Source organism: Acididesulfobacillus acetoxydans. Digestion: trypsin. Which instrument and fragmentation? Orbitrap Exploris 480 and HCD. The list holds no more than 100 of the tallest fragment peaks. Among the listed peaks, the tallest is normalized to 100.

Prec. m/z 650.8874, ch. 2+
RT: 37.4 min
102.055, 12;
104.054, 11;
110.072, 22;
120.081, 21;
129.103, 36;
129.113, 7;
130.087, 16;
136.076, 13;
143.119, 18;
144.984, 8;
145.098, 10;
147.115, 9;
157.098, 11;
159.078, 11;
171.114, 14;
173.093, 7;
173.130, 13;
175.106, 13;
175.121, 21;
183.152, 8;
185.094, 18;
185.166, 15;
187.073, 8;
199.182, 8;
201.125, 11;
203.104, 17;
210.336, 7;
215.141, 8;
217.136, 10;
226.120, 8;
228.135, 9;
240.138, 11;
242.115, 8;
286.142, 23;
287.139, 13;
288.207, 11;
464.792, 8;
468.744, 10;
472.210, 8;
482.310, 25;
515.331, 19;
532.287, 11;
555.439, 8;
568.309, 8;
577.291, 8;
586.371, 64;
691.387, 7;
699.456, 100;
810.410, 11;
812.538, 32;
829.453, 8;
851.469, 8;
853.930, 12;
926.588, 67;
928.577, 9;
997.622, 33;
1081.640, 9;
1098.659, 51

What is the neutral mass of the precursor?
A neutral mass of 1299.760 Da follows from (m/z − 1.00728) × 2.

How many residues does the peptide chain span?
Residues: 12.

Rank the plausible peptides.
TTTANLLANILR
Probability: 0.99
Next best: n/a

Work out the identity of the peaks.
175.121: y1
288.207: y2
515.331: y4
586.371: y5
699.456: y6
812.538: y7
926.588: y8
997.622: y9
1098.659: y10
203.104: b2
1081.640: y10-NH3
185.094: b2-H2O
286.142: b3-H2O
472.210: b5-NH3
175.106: a2
145.098: internal TA-CO
173.093: internal TA
228.135: internal NL
287.139: internal TAN
129.113: immonium R

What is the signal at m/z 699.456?
m/z 699.456: y6, the last 6 residues (LANILR), charge 1+.